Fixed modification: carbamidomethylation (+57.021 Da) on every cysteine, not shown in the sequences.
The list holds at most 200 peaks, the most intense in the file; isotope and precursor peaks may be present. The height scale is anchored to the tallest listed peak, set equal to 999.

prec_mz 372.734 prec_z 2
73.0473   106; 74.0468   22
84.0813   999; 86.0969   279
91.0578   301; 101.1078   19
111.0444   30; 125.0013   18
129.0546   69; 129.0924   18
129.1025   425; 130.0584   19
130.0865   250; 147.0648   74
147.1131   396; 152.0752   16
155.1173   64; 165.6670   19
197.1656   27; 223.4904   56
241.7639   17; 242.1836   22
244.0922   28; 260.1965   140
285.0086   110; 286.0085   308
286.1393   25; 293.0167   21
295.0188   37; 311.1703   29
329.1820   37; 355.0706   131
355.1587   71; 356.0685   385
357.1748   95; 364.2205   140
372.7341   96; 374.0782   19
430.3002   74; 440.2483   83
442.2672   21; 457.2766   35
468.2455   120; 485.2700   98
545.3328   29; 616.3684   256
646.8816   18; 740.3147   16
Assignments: 147.1131 (y1), 260.1965 (y2), 430.3002 (y4), 545.3328 (y5), 616.3684 (y6), 485.2700 (b5), 129.1025 (y1-H2O), 130.0865 (y1-NH3), 355.1587 (b4-NH3), 468.2455 (b5-NH3), 101.1078 (a1), 457.2766 (a5), 364.2205 (precursor-NH3++), 372.7341 (precursor++), 244.0922 (int ADG), 286.1393 (int DGI), 357.1748 (int ADGI), 84.0813 (immonium K-NH3), 86.0969 (immonium L/I)
Interpretation: KADGIIK
Probability correct: 98%
Also possible: none in contention
Formula: C33H61N9O10; Order not shown by the fragments: G4-I5

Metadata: Sample origin: Verticillium dahliae JR2. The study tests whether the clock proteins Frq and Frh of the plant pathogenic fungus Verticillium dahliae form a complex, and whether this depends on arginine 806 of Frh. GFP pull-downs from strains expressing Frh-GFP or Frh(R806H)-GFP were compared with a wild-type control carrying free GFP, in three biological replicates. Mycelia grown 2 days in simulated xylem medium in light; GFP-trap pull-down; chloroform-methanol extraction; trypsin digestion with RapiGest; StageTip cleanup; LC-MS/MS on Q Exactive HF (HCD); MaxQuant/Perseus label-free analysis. The proteins underwent trypsin digestion. Tandem mass spectra were obtained on Q Exactive HF. Where isotope peaks gave a fragment's charge, it was converted to its singly charged m/z.